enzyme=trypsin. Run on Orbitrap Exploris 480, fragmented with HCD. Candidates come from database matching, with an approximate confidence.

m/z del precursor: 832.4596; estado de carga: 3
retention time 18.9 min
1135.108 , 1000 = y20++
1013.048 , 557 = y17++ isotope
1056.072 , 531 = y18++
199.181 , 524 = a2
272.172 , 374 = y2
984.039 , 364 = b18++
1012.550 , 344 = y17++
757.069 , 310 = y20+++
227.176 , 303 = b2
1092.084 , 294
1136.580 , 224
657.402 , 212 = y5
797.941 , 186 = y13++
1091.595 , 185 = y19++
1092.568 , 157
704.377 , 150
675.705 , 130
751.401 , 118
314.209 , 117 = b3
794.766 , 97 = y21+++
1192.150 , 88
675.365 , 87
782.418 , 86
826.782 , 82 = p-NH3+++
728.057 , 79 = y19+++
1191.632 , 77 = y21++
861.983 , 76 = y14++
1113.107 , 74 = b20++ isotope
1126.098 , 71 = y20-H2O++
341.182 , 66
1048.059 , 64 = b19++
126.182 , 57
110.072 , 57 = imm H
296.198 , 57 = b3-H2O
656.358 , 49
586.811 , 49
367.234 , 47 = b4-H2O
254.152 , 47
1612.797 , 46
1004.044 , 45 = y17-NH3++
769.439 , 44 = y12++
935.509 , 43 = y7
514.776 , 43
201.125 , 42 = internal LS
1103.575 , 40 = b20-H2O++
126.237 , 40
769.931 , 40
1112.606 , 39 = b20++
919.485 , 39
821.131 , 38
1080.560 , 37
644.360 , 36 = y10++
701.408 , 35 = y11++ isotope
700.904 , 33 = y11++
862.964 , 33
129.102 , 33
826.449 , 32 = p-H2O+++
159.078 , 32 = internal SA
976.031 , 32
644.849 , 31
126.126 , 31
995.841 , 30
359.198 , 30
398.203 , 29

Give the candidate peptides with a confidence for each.
ILSASGPFQGHLVRPYDKKEPR
Probability correct: 99%